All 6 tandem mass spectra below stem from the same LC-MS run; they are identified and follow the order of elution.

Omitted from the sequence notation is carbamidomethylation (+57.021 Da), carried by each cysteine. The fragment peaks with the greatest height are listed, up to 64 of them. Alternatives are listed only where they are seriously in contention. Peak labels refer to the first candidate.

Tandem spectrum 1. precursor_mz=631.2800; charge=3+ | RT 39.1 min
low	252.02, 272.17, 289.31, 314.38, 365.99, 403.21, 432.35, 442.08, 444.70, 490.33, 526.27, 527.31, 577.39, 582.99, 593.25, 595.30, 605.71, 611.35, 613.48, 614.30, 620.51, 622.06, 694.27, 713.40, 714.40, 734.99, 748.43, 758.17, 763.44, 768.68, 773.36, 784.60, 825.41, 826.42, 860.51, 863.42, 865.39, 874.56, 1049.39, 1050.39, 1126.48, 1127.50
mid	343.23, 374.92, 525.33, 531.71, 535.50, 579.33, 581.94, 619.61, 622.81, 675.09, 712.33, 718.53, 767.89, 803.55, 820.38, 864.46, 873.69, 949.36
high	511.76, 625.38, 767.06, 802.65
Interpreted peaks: y5 (619.61), y6 (748.43), y7 (863.42), y9 (1049.39), y9^2+ (525.33), y10^2+ (581.94), y12^2+ (675.09), y13^2+ (718.53), y14^2+ (767.06), y14^3+ (511.76), y15^2+ (802.65), y15^3+ (535.50), b3-NH3 (343.23), b7-H2O (712.33), b11-H2O (1126.48), precursor-H2O^3+ (625.38), y5 isotope (620.51), b7-H2O isotope (713.40)
Possible peptides:
1) QCAPSGEIGEDEGRVCK (very strong, 99%)
PTMs: only the fixed ones | Formula: C74H122N24O30S2 | Observed mass: 1890.818 Da | Order not shown by the fragments: Q1-C2, G6-E7, G9-E10, G13-K17

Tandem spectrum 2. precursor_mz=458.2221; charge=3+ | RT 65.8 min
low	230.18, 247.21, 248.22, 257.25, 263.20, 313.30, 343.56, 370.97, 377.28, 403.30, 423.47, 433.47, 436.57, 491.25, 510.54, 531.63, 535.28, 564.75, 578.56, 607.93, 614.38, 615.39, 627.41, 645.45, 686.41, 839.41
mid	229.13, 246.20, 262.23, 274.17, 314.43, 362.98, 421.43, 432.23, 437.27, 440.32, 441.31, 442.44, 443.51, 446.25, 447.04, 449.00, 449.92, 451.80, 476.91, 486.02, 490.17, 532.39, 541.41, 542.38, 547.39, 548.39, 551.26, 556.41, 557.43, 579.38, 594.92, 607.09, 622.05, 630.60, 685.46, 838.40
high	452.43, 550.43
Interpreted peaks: y2 (262.23), y3 (377.28), y5 (627.41), y7^2+ (421.43), y8^2+ (486.02), y9^2+ (550.43), y10^2+ (607.09), b2 (274.17), b3 (403.30), b4 (532.39), b7^2+ (442.44), b9^2+ (556.41), y9-H2O^2+ (541.41), b9-H2O^2+ (547.39), a2 (246.20), precursor-H2O^3+ (452.43)
Possible peptides:
1) CLEETLHIDSR (very strong, 99%)
PTMs: only the fixed ones | Formula: C56H93N17O21S | Observed mass: 1371.644 Da | Order not shown by the fragments: T5-L6, S10-R11

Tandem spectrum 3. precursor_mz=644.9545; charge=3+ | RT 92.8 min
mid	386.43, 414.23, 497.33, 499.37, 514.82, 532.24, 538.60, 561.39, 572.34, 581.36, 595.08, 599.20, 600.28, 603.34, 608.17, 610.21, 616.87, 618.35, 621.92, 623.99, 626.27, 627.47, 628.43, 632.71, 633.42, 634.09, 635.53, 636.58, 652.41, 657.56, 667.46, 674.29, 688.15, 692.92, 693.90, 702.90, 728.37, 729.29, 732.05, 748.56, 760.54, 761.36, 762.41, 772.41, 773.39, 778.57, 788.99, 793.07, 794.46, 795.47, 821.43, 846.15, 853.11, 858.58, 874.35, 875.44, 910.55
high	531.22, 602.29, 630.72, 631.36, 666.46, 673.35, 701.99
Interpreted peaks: y5 (531.22), y6 (602.29), y7 (673.35), y8 (772.41), b10^2+ (581.36), b11^2+ (630.72), b12^2+ (666.46), b13^2+ (701.99), y5 isotope (532.24), y6 isotope (603.34), y7 isotope (674.29)
Possible peptides:
1) DFGHFYGSSYVAAPDGSR (strong, 90%)
PTMs: none | Formula: C87H117N23O28 | Taxon: Magallana gigas | Observed mass: 1931.842 Da | Order not shown by the fragments: D1-Y10, P14-R18

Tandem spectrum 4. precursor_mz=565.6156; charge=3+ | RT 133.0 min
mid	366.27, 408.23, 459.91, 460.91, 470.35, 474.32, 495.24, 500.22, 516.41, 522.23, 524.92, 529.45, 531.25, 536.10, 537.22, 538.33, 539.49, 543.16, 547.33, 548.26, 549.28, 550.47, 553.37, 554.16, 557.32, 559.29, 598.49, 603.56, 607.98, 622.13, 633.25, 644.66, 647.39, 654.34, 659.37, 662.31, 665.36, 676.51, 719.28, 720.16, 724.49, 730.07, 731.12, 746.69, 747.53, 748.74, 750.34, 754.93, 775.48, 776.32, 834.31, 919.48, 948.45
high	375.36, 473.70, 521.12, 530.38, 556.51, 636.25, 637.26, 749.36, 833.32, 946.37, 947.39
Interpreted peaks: y3 (408.23), y4 (521.12), y5 (636.25), y6 (749.36), y6^2+ (375.36), y8 (919.48), y9^2+ (524.92), y10^2+ (598.49), b5 (500.22), b6 (647.39), b7 (776.32), b8 (833.32), b9 (946.37), b9^2+ (473.70), b10^2+ (530.38), b13^2+ (724.49), y4 isotope (522.23), y5 isotope (637.26), y6 isotope (750.34), b8 isotope (834.31), b9 isotope (947.39)
Possible peptides:
1) LGAEEFEGIIDLCTK (very strong, 99%)
PTMs: only the fixed ones | Formula: C74H119N17O26S | Observed mass: 1693.825 Da | Order not shown by the fragments: L1-E5, T14-K15

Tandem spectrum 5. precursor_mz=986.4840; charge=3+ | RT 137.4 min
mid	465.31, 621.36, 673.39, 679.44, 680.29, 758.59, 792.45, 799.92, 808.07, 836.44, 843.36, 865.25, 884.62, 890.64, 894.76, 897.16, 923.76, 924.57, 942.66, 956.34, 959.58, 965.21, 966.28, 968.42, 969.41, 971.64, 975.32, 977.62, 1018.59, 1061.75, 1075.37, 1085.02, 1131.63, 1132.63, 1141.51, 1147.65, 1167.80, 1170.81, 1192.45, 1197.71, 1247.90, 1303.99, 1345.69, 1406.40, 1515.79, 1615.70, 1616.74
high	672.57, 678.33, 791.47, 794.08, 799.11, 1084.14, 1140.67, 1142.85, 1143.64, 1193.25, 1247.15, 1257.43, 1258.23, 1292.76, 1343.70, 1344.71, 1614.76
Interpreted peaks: y5 (465.31), y7 (621.36), y8 (678.33), y9 (791.47), y11 (1018.59), y12 (1147.65), y14 (1343.70), y14^2+ (672.57), y18^2+ (923.76), y20^2+ (1061.75), y21^2+ (1142.85), y23^2+ (1257.43), y24^2+ (1292.76), b8 (836.44), b13 (1515.79), b13^2+ (758.59), b14 (1614.76), b14^2+ (808.07), b19^2+ (1084.14), b20^2+ (1140.67), b22^2+ (1197.71), b23^2+ (1247.15), b27^2+ (1406.40), b14-H2O^2+ (799.11), b16-H2O^2+ (897.16), b20-H2O^2+ (1131.63), y8 isotope (679.44), y9 isotope (792.45), y14 isotope (1344.71), b14 isotope (1615.70)
Possible peptides:
1) ASNTAEVYFEDCKVPVENLLGGVGGGFK (very strong, 99%)
PTMs: only the fixed ones | Formula: C131H201N33O43S | Observed mass: 2956.430 Da | Order not shown by the fragments: A1-T4, E6-V7, F9-E10, D11-K13, P15-V16, N18-L19, G24-F27

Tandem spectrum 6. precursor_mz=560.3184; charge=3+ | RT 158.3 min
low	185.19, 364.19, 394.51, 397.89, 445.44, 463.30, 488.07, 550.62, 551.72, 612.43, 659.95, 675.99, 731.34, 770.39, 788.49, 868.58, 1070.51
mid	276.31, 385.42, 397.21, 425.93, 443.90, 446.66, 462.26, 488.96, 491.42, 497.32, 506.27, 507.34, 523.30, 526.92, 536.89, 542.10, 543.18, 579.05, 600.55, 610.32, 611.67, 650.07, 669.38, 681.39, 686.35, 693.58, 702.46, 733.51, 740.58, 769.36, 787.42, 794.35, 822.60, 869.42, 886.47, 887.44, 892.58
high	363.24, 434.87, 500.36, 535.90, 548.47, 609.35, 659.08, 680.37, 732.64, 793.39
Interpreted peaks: y3 (363.24), y4 (462.26), y5 (609.35), y6 (680.37), y7 (793.39), y7^2+ (397.21), y8 (892.58), y9^2+ (497.32), y10^2+ (579.05), y13^2+ (740.58), b5 (523.30), b6 (686.35), b7 (787.42), b8 (886.47), b8^2+ (443.90), b9^2+ (500.36), b10 (1070.51), b10^2+ (535.90), b12^2+ (659.08), b13^2+ (702.46), b5-NH3 (506.27), b6-NH3 (669.38), b7-H2O^2+ (385.42), b8-H2O (868.58), b8-H2O^2+ (434.87), b9-H2O^2+ (491.42), b10-H2O^2+ (526.92), b11-H2O^2+ (600.55), b12-H2O^2+ (650.07), b13-H2O^2+ (693.58), y3 isotope (364.19), y4 isotope (463.30), y5 isotope (610.32), y6 isotope (681.39), b7 isotope (788.49), y7 isotope (794.35), b8 isotope (887.44)
Possible peptides:
1) QAPLLYTVIAFVSEK (very strong, 99%)
PTMs: none | Formula: C80H127N17O22 | Observed mass: 1677.933 Da | Order not shown by the fragments: Q1-A2, P3-L5, E14-K15

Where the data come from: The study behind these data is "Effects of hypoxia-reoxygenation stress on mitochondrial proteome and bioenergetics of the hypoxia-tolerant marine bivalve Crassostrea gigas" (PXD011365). Organism: Magallana gigas. Cleaved with trypsin. Fragmentation technique: CID. Fragment tolerance: 0.5 m/z.